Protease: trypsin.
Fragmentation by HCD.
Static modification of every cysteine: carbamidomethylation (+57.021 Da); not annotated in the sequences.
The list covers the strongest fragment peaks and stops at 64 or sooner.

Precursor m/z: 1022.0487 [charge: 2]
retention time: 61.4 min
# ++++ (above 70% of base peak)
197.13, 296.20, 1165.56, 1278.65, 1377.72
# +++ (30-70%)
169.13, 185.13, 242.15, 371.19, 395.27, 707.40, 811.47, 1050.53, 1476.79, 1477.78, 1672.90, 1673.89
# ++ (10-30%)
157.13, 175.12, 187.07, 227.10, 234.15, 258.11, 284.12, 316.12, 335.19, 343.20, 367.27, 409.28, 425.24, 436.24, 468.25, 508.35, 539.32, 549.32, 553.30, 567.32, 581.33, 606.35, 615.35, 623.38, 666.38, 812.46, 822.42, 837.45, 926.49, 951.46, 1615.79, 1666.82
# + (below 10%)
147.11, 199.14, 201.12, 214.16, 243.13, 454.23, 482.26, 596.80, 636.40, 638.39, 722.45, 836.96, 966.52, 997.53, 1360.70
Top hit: LAGEPVVVLDVEDTGLTTSK
How sure: near certain, 99%
Modifications: none
Monoisotopic mass: 2042.0783 Da
Precursor error: +2.2 ppm
Matched intensity: 77%
Backbone bonds with an ion: 18 of 19
Residues whose order the peaks leave open: L1-A2
Marked peaks: 1278.65 y12+ | 1377.72 y13+ | 296.20 int(PVV) | 1165.56 y11+ | 197.13 int(PV) | 1673.89 y16+ isotope | 1672.90 y16+ | 395.27 int(PVVV) | 707.40 y7+ | 1476.79 y14+ | 242.15 b3+ | 169.13 int(PV-CO) | 185.13 b2+ | 1050.53 y10+ | 371.19 b4+ | 822.42 y8+ | 567.32 b6+ | 436.24 y4+ | 951.46 y9+ | 606.35 y6+ | 343.20 a4+ | 666.38 b7+ | 508.35 int(PVVVL) | 258.11 int(AGE) | 335.19 y3+ | 284.12 int(GEP) | 425.24 int(EPVV) | 157.13 a2+ | 227.10 int(EP) | 623.38 int(PVVVLD) | 234.15 y2+ | 549.32 y5+ | 468.25 b5+ | 539.32 a6+ | 199.14 int(VV) | 836.96 y16++ | 147.11 y1+ | 214.16 a3+ | 1360.70 y13-NH3+ | 638.39 a7+
Likely interfering peptide: GEELMEDELADPVPEITR, 2+, precursor 1021.98. Ions: 175.12 y1+ | 187.07 b2+ | 316.12 b3+ | 615.35 y5+ | 811.47 y7+ | 997.53 y9+